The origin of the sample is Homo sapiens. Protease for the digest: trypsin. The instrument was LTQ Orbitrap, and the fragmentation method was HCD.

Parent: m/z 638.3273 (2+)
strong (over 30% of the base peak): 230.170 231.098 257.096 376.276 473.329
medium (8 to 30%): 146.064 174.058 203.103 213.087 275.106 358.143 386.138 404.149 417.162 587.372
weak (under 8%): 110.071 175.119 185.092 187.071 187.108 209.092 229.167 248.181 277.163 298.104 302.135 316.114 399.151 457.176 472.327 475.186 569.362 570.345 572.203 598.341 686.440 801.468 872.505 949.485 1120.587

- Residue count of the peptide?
  A total of 9 residues.

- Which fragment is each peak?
  y1+ 376.276; y2+ 473.329; y3+ 587.372; y4+ 686.440; y5+ 801.468; y6+ 872.505; b1+ 174.058; b2+ 275.106; b3+ 404.149; b4+ 475.186; y3-H2O+ 569.362; y3-NH3+ 570.345; b2-H2O+ 257.096; b3-H2O+ 386.138; b4-H2O+ 457.176; b5-H2O+ 572.203; a1+ 146.064; int AD 187.071; int TE-CO 203.103; int TE-H2O 213.087; int TE 231.098; int EAD-H2O 298.104; int TEA 302.135; int EAD 316.114; int TEAD 417.162; whole tag 230.170

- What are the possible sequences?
  [+42.0106]-MTEADVNPK[+229.1629] (prob. 0.99)

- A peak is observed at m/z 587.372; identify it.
  The ion observed at m/z 587.372 is y3+. It represents the last 3 residues (NPK), charge 1+.

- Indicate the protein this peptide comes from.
  NHP2-like protein 1 (SNU13, P55769), residues 1 to 9.